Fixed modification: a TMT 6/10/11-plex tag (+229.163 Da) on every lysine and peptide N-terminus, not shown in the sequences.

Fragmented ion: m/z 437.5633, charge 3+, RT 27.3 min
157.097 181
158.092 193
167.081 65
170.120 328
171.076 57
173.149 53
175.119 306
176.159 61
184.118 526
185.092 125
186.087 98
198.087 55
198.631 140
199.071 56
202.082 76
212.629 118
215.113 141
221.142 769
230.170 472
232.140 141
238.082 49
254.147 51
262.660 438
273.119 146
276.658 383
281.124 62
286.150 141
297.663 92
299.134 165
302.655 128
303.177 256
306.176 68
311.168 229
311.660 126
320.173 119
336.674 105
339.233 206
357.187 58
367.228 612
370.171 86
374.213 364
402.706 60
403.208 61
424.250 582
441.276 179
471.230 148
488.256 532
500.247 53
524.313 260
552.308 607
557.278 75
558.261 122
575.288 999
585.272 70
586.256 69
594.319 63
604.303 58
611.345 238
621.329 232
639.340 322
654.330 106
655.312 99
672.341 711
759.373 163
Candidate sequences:
1. HGQSPSNAAGR | 0.99
PTMs: only the fixed ones | Chemical formula: C50[13C]4H88N19[15N]O18 | Calculated mass: 1309.6690 Da | Bond coverage: 10 of 10 | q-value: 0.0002 | Taxon: Drosophila melanogaster
Annotated peaks:
y1+ 175.12
y2+ 232.14
y3+ 303.18
y4+ 374.21
y5+ 488.26
y6+ 575.29
y7+ 672.34
y7++ 336.67
y8+ 759.37
b1+ 367.23
b1++ 184.12
b2+ 424.25
b2++ 212.63
b3+ 552.31
b3++ 276.66
b4+ 639.34
b4++ 320.17
y1-NH3+ 158.09
y2-NH3+ 215.11
y3-NH3+ 286.15
y4-NH3+ 357.19
y5-NH3+ 471.23
y6-H2O+ 557.28
y6-NH3+ 558.26
y7-H2O+ 654.33
y7-NH3+ 655.31
b4-H2O+ 621.33
b4-H2O++ 311.17
b4-NH3++ 311.66
b6-H2O++ 403.21
a1+ 339.23
a3+ 524.31
a4+ 611.35
internal-SP-CO 157.10
internal-SP-H2O 167.08
internal-SP 185.09
internal-GQ 186.09
internal-SN 202.08
internal-GQS 273.12
internal-PSN-H2O 281.12
internal-PSN 299.13
internal-GQSP 370.17
whole tag 230.17

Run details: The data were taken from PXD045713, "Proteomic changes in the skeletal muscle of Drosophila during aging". Sample source (organism): Drosophila melanogaster. The sample: run type: fraction series; strain: w1118; material: thorax (skeletal muscle), male; mixed conditions: age 1 week and 8 weeks; fraction: 2. Enzyme used for proteolysis: trypsin. Instrument: Orbitrap Fusion (fragmentation by HCD).